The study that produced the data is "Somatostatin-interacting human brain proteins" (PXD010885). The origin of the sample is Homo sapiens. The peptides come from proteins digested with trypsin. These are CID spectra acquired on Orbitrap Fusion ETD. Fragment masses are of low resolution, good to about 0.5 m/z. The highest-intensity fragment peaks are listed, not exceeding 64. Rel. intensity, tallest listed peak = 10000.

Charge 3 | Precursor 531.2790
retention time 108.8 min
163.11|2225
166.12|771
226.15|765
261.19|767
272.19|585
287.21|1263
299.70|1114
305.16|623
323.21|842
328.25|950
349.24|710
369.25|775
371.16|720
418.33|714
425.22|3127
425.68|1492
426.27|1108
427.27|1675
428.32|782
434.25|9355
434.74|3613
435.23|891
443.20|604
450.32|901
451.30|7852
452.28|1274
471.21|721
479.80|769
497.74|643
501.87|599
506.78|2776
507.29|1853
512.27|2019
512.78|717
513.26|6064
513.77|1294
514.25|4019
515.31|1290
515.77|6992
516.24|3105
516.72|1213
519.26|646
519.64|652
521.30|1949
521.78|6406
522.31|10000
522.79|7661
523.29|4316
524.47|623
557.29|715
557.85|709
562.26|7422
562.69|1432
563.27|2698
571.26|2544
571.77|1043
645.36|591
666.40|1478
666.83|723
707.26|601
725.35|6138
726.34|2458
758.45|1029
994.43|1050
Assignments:
451.30: y1
226.15: y1(2+)
299.70: y2(2+)
328.25: y3(2+)
434.25: y5(2+)
515.77: y6(2+)
666.40: y9(2+)
261.19: b2
562.26: b5
725.35: b6
994.43: b9
497.74: b9(2+)
571.26: b10(2+)
506.78: y6-H2O(2+)
707.26: b6-H2O
452.28: y1 M+1
726.34: b6 M+1
Top hit: FLSDVYPDGFK(+304.21)
Confidence: 99%
Other possibilities: none close
PTMs: an iTRAQ 8-plex tag on K11; Calculated mass: 1590.8237 Da; Error: -5.3 ppm; Explained intensity: 38%; Cleavages seen: 6 of 10; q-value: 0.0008; Species: Homo sapiens; Order not fixed by the main ion series: F1-L2, S3-V5, P7-D8